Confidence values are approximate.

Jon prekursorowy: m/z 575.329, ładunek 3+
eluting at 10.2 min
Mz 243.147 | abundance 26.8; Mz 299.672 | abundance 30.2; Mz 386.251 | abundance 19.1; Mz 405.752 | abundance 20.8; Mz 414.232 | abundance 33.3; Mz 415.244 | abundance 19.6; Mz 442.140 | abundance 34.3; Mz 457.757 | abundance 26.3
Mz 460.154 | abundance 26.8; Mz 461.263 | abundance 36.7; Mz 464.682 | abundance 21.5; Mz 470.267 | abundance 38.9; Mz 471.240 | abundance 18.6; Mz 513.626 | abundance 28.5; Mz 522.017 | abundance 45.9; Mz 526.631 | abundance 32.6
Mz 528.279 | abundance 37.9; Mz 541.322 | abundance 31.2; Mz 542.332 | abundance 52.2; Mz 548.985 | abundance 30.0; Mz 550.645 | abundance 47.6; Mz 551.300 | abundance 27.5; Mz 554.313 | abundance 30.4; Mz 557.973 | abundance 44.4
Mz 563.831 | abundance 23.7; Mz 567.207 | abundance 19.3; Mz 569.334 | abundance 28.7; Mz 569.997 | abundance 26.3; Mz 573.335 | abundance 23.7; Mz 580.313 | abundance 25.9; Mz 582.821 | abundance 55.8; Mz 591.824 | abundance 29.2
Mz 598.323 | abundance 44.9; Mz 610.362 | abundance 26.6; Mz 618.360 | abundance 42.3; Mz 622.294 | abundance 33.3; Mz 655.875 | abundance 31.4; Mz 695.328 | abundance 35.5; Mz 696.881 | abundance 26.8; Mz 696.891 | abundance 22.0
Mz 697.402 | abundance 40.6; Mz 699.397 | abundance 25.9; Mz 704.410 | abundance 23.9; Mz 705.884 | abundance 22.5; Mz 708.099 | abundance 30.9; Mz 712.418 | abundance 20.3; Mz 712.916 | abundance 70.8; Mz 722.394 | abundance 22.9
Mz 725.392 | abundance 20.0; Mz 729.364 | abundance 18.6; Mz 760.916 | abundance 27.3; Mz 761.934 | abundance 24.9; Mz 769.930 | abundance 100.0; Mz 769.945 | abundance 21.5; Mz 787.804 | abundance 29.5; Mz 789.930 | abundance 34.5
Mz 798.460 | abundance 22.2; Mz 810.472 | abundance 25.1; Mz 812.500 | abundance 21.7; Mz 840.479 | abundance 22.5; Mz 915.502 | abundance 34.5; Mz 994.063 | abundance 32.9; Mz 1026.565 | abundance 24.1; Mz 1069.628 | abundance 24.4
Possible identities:
  GKDIKGVSEIVHEGKK, 99%
PTMs: none
Monoisotopic mass: 1722.9628 Da
Bonds covered: 11 of 15
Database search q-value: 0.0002
Organism: Mus musculus
Precursor neutral mass: 1722.965 Da
Peak annotations: y5 = 598.323 | y5^2 = 299.672 | y6 = 697.402 | y7 = 810.472 | y7^2 = 405.752 | y8^2 = 470.267 | y9 = 1026.565 | y11^2 = 591.824 | y12^2 = 655.875 | y13^2 = 712.418 | y14^2 = 769.930 | y14^3 = 513.626 | b4 = 414.232 | b5 = 542.332 | b9^2 = 457.757 | b11^2 = 563.831 | b13^2 = 696.881 | b14^2 = 725.392 | y5-H2O = 580.313 | y8-H2O^2 = 461.263 | y10-H2O^2 = 554.313 | y11-H2O^2 = 582.821 | y14-H2O^2 = 760.916 | p-H2O^3 = 569.334

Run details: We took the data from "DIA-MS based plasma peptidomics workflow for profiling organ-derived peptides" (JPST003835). organism=Mus musculus. The study builds a DIA-MS peptidomics workflow for mouse plasma, using organ-derived peptides to make empirical spectral libraries. Peptide extracts from plasma and eleven organs were acquired by DDA and DIA, used to build libraries, and then applied to plasma DIA data. The sample: material: liver; extract: endogenous peptide extract. Data were acquired on peptides that had not been treated with a protease. Data acquired on timsTOF HT.